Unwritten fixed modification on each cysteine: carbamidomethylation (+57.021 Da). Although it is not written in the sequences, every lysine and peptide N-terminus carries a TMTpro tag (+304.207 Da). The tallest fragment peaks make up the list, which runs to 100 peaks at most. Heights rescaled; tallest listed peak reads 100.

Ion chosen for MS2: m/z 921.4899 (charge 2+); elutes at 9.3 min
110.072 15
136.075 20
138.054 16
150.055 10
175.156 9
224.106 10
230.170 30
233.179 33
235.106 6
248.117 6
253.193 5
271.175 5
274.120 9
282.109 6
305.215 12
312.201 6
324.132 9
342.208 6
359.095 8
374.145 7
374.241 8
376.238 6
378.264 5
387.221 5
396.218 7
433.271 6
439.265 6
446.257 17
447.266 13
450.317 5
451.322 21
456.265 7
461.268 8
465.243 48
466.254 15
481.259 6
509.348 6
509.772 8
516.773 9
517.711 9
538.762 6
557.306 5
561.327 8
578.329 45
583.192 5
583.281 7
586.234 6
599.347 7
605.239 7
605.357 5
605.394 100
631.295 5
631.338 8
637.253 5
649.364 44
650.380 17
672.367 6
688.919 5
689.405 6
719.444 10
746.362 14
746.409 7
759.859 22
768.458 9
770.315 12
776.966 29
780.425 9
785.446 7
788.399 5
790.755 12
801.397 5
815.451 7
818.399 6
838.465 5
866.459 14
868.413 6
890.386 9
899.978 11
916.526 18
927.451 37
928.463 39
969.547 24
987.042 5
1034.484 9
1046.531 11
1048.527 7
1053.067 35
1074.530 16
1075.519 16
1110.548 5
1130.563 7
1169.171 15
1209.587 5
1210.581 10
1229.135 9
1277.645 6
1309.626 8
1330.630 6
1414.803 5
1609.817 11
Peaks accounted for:
mz,ion
136.075,imm Y
305.215,tag ion
451.322,y1
465.243,b1
578.329,b2
605.394,y3
649.364,b3
768.458,y4
927.451,b5
1046.531,a6
1074.530,b6
Sequence: CLAYDFYPGK (confidence 99%)
Mods: only the fixed ones; Formula: C74[13C]14H130N14[15N]4O22S; Error: -1.4 ppm; Source protein: Zinc-alpha-2-glycoprotein (AZGP1, P25311); Species: Homo sapiens; Order not shown by the fragments: Y4-D5, P8-G9

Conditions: Material from Homo sapiens was analysed. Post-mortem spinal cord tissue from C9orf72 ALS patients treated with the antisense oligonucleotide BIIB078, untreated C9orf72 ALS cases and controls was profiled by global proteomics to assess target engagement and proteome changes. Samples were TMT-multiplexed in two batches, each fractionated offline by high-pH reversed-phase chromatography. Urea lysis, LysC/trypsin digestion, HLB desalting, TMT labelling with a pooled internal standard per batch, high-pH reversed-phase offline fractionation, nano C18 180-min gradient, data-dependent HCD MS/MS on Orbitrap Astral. The sample: run type: fraction series; material: spinal cord tissue; extract: high-pH reversed-phase peptide fraction; fraction: 06. Digestion protease: trypsin. The spectra come from Orbitrap Astral, and fragmentation was by HCD.